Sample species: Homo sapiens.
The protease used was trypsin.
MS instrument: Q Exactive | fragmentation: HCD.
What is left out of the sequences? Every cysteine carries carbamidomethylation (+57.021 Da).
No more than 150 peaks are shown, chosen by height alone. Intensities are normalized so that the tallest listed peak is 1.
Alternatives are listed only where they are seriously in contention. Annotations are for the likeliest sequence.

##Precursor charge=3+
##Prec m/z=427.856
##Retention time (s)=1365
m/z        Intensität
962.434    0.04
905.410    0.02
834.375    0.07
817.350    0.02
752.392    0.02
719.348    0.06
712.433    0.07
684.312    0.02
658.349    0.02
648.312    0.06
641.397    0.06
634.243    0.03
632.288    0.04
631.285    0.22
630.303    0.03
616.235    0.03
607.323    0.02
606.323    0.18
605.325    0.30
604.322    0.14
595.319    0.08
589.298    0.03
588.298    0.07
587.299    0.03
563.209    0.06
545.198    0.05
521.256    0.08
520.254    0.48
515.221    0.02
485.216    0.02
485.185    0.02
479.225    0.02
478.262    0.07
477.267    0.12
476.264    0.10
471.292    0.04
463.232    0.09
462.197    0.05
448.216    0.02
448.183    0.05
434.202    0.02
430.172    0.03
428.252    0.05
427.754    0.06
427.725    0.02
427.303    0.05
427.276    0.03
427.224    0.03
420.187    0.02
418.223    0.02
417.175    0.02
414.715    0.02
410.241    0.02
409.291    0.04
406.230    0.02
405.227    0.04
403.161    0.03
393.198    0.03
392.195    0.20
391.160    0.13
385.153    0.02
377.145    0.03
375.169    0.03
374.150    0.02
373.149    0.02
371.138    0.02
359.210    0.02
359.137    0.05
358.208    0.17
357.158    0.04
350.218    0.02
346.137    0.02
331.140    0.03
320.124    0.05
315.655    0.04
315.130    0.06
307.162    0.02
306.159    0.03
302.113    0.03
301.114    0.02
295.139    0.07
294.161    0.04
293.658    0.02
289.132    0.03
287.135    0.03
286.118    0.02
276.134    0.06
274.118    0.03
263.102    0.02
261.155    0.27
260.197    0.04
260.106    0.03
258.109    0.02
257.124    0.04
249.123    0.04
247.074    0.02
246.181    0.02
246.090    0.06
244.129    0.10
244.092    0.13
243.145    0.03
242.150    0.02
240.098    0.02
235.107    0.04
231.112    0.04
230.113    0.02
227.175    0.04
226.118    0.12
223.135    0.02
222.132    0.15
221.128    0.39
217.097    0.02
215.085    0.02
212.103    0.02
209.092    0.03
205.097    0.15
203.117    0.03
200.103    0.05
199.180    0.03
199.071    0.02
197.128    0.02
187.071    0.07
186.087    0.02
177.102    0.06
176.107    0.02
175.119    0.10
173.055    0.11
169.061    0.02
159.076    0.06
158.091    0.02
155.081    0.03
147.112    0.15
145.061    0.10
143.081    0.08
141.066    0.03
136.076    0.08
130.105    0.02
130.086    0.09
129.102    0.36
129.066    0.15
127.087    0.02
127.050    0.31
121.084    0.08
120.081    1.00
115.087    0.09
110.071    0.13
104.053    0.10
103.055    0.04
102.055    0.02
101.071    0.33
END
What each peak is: 147.112 = y1; 261.155 = y2; 392.195 = y3; 463.232 = y4; 520.254 = y5; 648.312 = y6; 719.348 = y7; 834.375 = y8; 905.410 = y9; 962.434 = y10; 173.055 = b2; 320.124 = b3; 377.145 = b4; 448.183 = b5; 563.209 = b6; 634.243 = b7; 129.102 = y1-H2O; 130.086 = y1-NH3; 243.145 = y2-H2O; 244.129 = y2-NH3; 375.169 = y3-NH3; 631.285 = y6-NH3; 817.350 = y8-NH3; 302.113 = b3-H2O; 359.137 = b4-H2O; 430.172 = b5-H2O; 545.198 = b6-H2O; 616.235 = b7-H2O; 145.061 = a2; 420.187 = a5; 244.092 = int(GAD); 257.124 = int(AQG); 258.109 = int(ADA); 260.106 = int(GAM); 276.134 = int(FGA); 315.130 = int(DAQ); 374.150 = int(GAMN); 391.160 = int(DFGA); 101.071 = immonium Q; 104.053 = immonium M; 120.081 = immonium F; 121.084 = immonium F M+1; 130.105 = y1-H2O M+1; 393.198 = y3 M+1; 521.256 = y5 M+1; 632.288 = y6-NH3 M+1
Hits:
1) GDFGADAQGAMNK 99%
Mods: none | Elemental formula: C52H80N16O20S | Intensity explained: 48% | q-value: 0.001 | Protein match: Myoglobin (MB, P02144) | Termini: one end was not made by the enzyme